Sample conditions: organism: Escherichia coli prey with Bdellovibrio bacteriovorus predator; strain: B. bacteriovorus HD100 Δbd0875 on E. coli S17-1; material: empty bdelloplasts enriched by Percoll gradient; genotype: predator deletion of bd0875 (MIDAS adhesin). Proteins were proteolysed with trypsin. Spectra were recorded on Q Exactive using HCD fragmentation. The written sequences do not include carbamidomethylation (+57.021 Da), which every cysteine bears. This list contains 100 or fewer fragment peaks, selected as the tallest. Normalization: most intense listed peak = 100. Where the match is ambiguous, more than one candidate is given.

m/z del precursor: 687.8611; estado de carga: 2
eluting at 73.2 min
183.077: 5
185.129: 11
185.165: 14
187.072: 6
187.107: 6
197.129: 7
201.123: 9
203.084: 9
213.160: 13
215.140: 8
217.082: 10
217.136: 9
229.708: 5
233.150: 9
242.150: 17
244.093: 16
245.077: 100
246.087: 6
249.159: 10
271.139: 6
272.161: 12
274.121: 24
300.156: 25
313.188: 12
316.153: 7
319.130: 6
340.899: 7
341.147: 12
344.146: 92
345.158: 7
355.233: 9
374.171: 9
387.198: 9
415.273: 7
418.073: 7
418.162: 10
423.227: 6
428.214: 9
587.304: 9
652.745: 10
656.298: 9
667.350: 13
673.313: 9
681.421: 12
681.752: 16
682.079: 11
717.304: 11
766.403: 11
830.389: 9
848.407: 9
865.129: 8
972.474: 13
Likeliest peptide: ADISSDQIAAIGIT
Confidence: strong, 90%
PTMs: none | Explained intensity: 14% | Peptide ends: one end was not made by the enzyme | Stretches of unproven order: A1-D2, S4-Q7, I11-G12, I13-T14
Annotation: b2 (187.072); y2-H2O (215.140); y2 (233.150); a3 (272.161); b3 (300.156); b7 (717.304); b8 (830.389); b10 (972.474)